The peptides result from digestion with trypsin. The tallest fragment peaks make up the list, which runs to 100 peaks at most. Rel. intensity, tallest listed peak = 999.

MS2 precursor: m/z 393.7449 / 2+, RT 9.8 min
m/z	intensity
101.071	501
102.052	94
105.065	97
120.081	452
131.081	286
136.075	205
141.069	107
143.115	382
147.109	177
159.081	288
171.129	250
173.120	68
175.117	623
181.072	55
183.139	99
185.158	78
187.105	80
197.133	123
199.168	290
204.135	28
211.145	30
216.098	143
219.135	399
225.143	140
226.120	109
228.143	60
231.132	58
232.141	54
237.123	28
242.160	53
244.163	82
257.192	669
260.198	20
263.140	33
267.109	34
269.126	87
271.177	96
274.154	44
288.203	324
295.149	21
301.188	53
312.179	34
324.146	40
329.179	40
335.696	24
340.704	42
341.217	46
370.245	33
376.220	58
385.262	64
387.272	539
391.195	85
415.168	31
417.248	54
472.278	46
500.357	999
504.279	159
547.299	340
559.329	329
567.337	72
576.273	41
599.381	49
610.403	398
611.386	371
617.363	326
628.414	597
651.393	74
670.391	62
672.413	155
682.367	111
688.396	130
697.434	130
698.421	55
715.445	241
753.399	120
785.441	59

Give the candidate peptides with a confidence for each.
1. ASQLVLR [99%]

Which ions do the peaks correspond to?
101.071 [immonium Q] | 131.081 [a2] | 175.117 [y1] | 269.126 [b3-H2O] | 271.177 [y2-NH3] | 288.203 [y2] | 329.179 [internal SQL] | 341.217 [internal QLV] | 370.245 [y3-NH3] | 387.272 [y3] | 500.357 [y4] | 611.386 [y5-NH3] | 628.414 [y5] | 697.434 [y6-H2O] | 698.421 [y6-NH3] | 715.445 [y6]

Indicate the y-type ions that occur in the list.
y1, y2, y3, y4, y5 and y6.

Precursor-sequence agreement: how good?
Calculation gives m/z 393.7452, hence an error of -0.9 ppm.

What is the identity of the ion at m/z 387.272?
The peak at m/z 387.272 is y3: the last 3 residues (VLR), charge 1+.